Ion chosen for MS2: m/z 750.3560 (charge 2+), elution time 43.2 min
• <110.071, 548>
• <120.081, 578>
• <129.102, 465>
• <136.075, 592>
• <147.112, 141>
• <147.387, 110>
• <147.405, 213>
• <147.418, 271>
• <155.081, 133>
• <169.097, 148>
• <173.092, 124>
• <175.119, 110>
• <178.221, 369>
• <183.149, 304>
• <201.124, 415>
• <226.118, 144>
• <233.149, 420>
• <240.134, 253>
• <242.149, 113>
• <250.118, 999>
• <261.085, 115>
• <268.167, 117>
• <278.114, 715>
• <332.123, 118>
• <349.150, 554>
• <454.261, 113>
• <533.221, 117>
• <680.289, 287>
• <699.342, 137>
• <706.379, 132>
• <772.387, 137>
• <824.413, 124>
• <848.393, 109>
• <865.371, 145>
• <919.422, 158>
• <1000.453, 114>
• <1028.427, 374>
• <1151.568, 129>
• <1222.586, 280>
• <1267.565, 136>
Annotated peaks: [(233.149, "y2 +TL"), (772.387, "y7"), (1151.568, "y10 +FTM"), (1222.586, "y11 +A"), (278.114, "b2 +NY"), (349.150, "b3 +A"), (865.371, "b7"), (1028.427, "b8 +Y"), (1267.565, "b11 +PAA"), (454.261, "y5-H2O"), (261.085, "b2-NH3"), (332.123, "b3-NH3"), (250.118, "a2"), (155.081, "internal AT-H2O"), (169.097, "internal PA"), (173.092, "internal AT"), (240.134, "internal PAA"), (533.221, "internal TMHY"), (110.071, "imm(H)"), (120.081, "imm(F)"), (136.075, "imm(Y)")]
Best match: NYAFTMHYPAATL (99%)
Modifications: none
Elemental formula: C70H98N16O19S
Error: +4.0 ppm
Share of listed intensity explained: 64%
Bonds covered: 6 of 12
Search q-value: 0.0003
Precursor neutral mass: 1498.697 Da
Cleavage: one end was not made by the enzyme
Order taken from the database: N1-Y2, F4-M6, P9-A11, T12-L13

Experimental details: Conditions of this sample: run type: standard; material: synthetic tryptic peptide pool. The instrument in this experiment was Orbitrap Fusion ETD; ions were fragmented by HCD. The peptides are synthetic standards.